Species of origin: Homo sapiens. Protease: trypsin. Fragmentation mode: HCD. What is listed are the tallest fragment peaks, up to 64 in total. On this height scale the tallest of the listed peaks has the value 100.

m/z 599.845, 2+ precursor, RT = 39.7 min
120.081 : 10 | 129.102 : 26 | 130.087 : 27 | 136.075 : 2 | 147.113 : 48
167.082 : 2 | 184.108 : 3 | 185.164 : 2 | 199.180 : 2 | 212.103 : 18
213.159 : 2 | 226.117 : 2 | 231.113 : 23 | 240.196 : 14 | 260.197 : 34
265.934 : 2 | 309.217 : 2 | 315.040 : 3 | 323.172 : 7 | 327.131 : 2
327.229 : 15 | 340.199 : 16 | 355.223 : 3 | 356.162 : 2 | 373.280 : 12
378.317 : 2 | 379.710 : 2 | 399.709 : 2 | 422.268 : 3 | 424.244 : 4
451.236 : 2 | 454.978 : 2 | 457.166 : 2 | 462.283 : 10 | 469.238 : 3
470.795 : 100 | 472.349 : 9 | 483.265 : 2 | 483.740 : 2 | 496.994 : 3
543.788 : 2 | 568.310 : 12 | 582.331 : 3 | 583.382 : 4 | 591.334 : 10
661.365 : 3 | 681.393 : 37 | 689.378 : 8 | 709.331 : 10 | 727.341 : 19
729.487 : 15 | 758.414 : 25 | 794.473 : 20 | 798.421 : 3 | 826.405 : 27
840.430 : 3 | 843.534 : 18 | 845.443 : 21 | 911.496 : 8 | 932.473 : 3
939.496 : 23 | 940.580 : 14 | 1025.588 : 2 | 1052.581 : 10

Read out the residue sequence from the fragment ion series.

The precursor has m/z 599.845 and charge 2+, which gives a neutral mass of 1197.675 Da.

y series, reading in from the C-terminus, initial value water plus a proton (19.018):
y1 147.113: +128.095 = K
y2 260.197: +113.084 = L/I
y3 373.280: +113.083 = L/I
y4 472.349: +99.069 = V
y6 729.487: +257.138 = tentatively E + K, or R + T, order unknown
y7 843.534: +114.047 = N
y8 940.580: +97.046 = P
Difference between MH+ and the last y ion: 258.10 = a gap consistent with E + E

b ions, from the N-terminus, starting at a proton (1.007):
b ion 356.162: +355.155 = an unresolved gap
b ion 727.341: +371.179 = an unresolved gap
b ion 826.405: +99.064 = V
b ion 939.496: +113.091 = L/I
b ion 1052.581: +113.085 = L/I
From the final b ion to the whole peptide (MH+ minus water): 128.09 = K

So far the sequence reads [258.10 Da]PN[257.138 Da]VLLK, with masses in place of the unread parts. Mass does not tell L from I, so L stands for either.

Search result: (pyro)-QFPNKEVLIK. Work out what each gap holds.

- (pyro)-QF: calculated 258.100, observed 258.10
- KE: calculated 257.138, observed 257.138
Calculated mass 1197.676 Da; observed 1197.675 Da.

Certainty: very high, 99%
Marked peaks: imm. F = 120.08, y1-H2O = 129.10, y1-NH3 = 130.09, y1 = 147.11, int(PN-CO) = 184.11, int(VL-CO) = 185.16, int(PN) = 212.10, int(VL) = 213.16, a2 = 231.11, y2 = 260.20, int(PNK) = 340.20, b3 = 356.16, y3 = 373.28, y7++ = 422.27, y8-NH3++ = 462.28, int(PNKE) = 469.24, y8++ = 470.80, y4 = 472.35, int(PNKEV) = 568.31, y5-H2O = 583.38, prec-NH3++ = 591.33, int(PNKEVL) = 681.39, b6-H2O = 709.33, b6 = 727.34, y6 = 729.49, b7 = 826.41, y7 = 843.53, a8 = 911.50, b8 = 939.50, y8 = 940.58, b9 = 1052.58